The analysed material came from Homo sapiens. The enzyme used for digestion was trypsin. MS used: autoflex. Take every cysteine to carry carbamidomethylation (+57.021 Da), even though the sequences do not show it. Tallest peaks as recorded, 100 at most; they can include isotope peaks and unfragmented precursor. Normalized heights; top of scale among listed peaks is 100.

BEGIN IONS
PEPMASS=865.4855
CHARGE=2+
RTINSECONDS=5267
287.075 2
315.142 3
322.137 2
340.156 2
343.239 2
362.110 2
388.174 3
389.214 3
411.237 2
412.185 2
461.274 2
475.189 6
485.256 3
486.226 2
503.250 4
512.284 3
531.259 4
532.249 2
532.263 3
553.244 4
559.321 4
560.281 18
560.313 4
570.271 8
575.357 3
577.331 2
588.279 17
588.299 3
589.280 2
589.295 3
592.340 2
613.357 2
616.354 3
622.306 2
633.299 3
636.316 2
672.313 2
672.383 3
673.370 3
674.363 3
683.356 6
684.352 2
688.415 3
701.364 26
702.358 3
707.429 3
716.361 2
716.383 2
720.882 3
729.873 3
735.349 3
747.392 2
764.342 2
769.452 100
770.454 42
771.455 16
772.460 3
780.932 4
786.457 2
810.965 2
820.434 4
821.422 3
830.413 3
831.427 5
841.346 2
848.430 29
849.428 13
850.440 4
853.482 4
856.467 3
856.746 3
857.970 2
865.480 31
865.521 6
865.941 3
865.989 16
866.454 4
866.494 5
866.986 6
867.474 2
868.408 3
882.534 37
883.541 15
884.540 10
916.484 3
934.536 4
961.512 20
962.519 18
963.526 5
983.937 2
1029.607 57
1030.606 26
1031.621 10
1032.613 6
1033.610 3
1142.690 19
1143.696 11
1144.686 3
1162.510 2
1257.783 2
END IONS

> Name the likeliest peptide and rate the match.
* GLGCSLLFIPLGLVDR	near certain

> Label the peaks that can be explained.
389.214 -> y3; 559.321 -> y5; 769.452 -> y7; 882.534 -> y8; 1029.607 -> y9; 1142.690 -> y10; 475.189 -> b5; 588.279 -> b6; 701.364 -> b7; 848.430 -> b8; 961.512 -> b9; 570.271 -> b6-18; 683.356 -> b7-18; 830.413 -> b8-18; 560.281 -> a6; 673.370 -> a7; 820.434 -> a8; 856.467 -> precursor-18^2+; 865.480 -> precursor^2+; 461.274 -> SLLF internal; 589.280 -> b6 13C; 770.454 -> y7 13C; 771.455 -> y7 13C2; 772.460 -> y7 13C3; 849.428 -> b8 13C; 865.989 -> precursor^2+ 13C; 866.494 -> precursor^2+ 13C2; 883.541 -> y8 13C; 884.540 -> y8 13C2; 962.519 -> b9 13C; 963.526 -> b9 13C2; 1030.606 -> y9 13C; 1143.696 -> y10 13C

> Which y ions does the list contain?
y3, y5, y7, y8, y9 and y10.

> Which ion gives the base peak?
It is y7 at m/z 769.452: the last 7 residues (PLGLVDR), charge 1+.

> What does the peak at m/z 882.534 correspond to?
You are looking at y8 at m/z 882.534, which corresponds to the last 8 residues (IPLGLVDR), charge 1+.